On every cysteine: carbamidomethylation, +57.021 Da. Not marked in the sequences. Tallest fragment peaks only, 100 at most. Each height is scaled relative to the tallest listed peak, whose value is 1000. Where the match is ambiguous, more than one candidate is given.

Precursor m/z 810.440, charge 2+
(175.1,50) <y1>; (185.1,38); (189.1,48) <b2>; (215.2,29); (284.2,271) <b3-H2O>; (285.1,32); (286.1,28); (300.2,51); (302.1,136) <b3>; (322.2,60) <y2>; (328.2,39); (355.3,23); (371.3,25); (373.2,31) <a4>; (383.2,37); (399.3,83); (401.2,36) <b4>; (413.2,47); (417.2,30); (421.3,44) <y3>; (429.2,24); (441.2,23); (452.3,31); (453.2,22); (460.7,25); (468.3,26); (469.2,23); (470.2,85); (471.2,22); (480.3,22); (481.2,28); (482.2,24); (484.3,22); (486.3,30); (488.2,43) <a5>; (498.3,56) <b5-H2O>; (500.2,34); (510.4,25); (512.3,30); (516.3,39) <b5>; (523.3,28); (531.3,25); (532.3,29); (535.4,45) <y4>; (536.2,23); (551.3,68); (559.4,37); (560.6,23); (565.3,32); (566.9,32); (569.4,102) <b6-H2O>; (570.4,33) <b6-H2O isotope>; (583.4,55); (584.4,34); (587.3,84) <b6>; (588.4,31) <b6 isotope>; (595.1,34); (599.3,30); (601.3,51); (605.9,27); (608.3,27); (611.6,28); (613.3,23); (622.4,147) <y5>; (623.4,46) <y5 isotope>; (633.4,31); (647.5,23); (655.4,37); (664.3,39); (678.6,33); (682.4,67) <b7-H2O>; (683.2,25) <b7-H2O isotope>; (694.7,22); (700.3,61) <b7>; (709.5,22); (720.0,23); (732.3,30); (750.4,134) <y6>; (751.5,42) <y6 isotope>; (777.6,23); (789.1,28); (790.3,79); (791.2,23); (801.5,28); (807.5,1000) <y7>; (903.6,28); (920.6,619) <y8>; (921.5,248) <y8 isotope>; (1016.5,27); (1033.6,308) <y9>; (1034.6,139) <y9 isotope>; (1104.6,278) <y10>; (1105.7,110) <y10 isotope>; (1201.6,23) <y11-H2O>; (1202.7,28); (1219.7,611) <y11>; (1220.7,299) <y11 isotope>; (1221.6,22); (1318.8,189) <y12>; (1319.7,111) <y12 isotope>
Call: STLVDALLGQSNVFR
Certainty: firm, 99%
Formula: C71H118N20O23; Share of listed intensity explained: 72%

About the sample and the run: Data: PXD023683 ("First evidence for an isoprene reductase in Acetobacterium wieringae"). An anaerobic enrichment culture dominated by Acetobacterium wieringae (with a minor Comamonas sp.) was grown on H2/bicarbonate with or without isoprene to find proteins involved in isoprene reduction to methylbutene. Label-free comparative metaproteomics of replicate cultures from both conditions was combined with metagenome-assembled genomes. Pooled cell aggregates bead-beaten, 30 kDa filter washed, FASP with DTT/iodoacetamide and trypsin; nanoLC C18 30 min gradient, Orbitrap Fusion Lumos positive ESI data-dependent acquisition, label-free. Experimental condition: organism: enrichment culture (Acetobacterium wieringae and Comamonas sp.); material: cells; medium: H2/bicarbonate minimal medium; treatment: isoprene; time: 10 days. The protease used was trypsin. The instrument was Orbitrap Fusion Lumos, and the fragmentation method was HCD. Expect fragment mass errors of up to 0.5 m/z.